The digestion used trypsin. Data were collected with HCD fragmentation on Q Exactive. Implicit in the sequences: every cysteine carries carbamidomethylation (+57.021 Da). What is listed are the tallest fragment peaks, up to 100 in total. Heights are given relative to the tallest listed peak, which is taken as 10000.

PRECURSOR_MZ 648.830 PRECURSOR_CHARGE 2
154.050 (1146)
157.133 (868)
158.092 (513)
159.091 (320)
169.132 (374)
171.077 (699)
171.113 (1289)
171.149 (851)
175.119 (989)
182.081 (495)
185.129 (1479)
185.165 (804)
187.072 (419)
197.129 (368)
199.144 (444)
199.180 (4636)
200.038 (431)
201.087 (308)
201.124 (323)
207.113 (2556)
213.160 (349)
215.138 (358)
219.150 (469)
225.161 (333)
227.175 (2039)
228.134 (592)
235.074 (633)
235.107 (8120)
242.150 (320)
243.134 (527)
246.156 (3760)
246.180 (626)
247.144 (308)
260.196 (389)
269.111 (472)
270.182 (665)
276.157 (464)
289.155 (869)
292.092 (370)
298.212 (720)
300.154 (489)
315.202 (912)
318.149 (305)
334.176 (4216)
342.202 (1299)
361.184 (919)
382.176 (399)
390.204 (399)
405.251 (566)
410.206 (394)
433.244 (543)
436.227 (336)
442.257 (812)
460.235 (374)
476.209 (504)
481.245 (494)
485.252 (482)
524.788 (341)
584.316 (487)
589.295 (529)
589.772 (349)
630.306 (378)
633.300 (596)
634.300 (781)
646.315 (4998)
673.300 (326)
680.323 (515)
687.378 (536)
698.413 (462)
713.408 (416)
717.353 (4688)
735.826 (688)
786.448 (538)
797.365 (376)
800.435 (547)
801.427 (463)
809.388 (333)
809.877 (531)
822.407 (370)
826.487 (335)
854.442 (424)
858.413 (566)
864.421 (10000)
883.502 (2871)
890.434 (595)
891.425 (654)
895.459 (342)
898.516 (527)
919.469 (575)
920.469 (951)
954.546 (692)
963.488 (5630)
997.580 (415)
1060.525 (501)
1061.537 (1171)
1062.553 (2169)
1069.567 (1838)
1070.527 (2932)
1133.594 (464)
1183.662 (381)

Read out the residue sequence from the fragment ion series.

For the precursor at m/z 648.830 in charge state 2+, the neutral mass is 1295.645 Da.

y ladder, starting at 19.018 for water plus a proton, read from the C-terminus:
y1 175.119: +156.101 = R
y2 246.156: +71.037 = A
y3 361.184: +115.028 = D
y4 476.209: +115.025 = D
y5 589.295: +113.086 = L/I
y6 646.315: +57.020 = G
y7 717.353: +71.038 = A
y8 864.421: +147.068 = F
y9 963.488: +99.067 = V
y10 1062.553: +99.065 = V
y11 1133.594: +71.041 = A
What is left from the last y ion to MH+: 163.06 = Y

b-ion series, N-terminus onward, starting at 1.007 (a proton):
b2 235.107: +234.100 = maybe A + Y, or F + S, or H + P; order not shown
b3 334.176: +99.069 = V
b4 433.244: +99.068 = V

Assigned peptide YAVVFAGIDDAR, theoretical mass 1295.651 Da. The mass differences alone cannot distinguish L from I.

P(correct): 99%
Fragment ions: y1-NH3 = 158.092, internal AV = 171.113, internal VV-CO = 171.149, y1 = 175.119, internal DA = 187.072, internal VV = 199.144, a2 = 207.113, internal VF-CO = 219.150, b2 = 235.107, internal AGI = 242.150, y2 = 246.156, internal VF = 247.144, internal AVV = 270.182, b3 = 334.176, y3 = 361.184, a4 = 405.251, b4 = 433.244, y4 = 476.209, y5 = 589.295, y6 = 646.315, y7 = 717.353, y8 = 864.421, y9 = 963.488, y10 = 1062.553, y11 = 1133.594